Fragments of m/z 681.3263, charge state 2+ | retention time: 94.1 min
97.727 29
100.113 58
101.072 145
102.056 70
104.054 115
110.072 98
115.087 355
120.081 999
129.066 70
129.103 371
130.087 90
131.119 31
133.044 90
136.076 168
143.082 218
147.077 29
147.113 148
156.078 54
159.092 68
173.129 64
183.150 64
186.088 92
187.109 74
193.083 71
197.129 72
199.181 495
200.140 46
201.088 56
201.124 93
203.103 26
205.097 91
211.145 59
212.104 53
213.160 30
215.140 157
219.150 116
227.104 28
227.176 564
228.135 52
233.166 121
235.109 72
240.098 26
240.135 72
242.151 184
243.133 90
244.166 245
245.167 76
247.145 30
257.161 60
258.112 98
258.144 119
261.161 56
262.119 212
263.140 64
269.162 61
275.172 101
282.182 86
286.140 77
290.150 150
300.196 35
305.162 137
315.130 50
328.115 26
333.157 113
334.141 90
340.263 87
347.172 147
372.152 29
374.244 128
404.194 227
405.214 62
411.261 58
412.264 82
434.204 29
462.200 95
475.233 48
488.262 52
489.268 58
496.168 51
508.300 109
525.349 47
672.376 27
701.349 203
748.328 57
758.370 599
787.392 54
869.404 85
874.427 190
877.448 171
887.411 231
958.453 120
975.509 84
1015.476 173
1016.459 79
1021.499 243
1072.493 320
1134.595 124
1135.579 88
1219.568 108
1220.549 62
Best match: [+43.0058]-VFGGAEGPDDVQK
ID confidence: high, 90%
Next best: -
PTMs: carbamylation on the N-terminus
Precursor error: +8.9 ppm
Matched intensity: 48%
Bonds covered: 11 of 12
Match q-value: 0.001
Protein's organism: Nematostella vectensis
Order taken from the database: P8-D9
Explained peaks:
101.072 → imm Q
102.056 → imm E
115.087 → a1
120.081 → imm F
129.103 → y1-H2O
130.087 → y1-NH3
143.082 → b1
147.113 → y1
186.088 → internal GGA
240.098 → internal GAE-H2O
257.161 → y2-H2O
258.112 → internal GAE
258.144 → y2-NH3
262.119 → internal FGG
275.172 → y2
290.150 → b2
315.130 → internal GGAE
328.115 → internal PDD
333.157 → internal FGGA
347.172 → b3
374.244 → y3
404.194 → b4
475.233 → b5
489.268 → y4
701.349 → y6
758.370 → y7
869.404 → y8-H2O
887.411 → y8
958.453 → y9
1015.476 → y10
1072.493 → y11
1219.568 → y12

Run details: Origin (species): Nematostella vectensis. Recorded for this sample: material: whole polyps (3 females pooled); strain: North Carolina population; treatment: control (20 °C, normal conditions). Protease used: trypsin. Acquired on Q Exactive with HCD.